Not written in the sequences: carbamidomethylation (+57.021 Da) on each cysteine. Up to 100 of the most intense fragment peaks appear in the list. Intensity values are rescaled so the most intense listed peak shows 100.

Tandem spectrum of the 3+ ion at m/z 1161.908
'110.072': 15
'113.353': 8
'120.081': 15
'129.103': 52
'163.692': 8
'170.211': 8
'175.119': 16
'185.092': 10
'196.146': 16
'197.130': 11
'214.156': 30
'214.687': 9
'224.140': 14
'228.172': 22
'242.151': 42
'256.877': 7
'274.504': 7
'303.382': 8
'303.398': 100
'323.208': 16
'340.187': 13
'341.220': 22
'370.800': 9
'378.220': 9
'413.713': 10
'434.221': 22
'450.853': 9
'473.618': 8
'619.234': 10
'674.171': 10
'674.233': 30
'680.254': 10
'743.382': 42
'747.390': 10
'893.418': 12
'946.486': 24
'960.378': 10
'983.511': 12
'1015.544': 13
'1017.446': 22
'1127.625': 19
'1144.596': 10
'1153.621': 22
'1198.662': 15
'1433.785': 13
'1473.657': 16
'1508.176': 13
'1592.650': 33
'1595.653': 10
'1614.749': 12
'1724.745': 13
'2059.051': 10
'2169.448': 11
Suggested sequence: QIVKPDVSFIHVSPPDNHGYCSLGTSVDCVR
Est. probability: 0.90
Alternative assignments: -
Mods: only the fixed ones; Chemical formula: C151H235N43O48S2; Bonds covered: 9 of 30; Stretches of unproven order: Q1-I2, P5-S13, P14-D16, N17-H18, G19-L23, G24-D28, C29-V30
Fragment annotation: 110.072 [imm. H], 120.081 [imm. F], 175.119 [y1], 214.156 [a2], 224.140 [b2-H2O], 242.151 [b2], 323.208 [b3-H2O], 341.220 [b3], 434.221 [y3], 893.418 [y8], 1017.446 [y18++], 1433.785 [b13-NH3], 1473.657 [y13], 1508.176 [y27++], 1724.745 [y15]

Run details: This sample is of Drosophila melanogaster origin. Proteins were digested with trypsin. Fragmentation by HCD.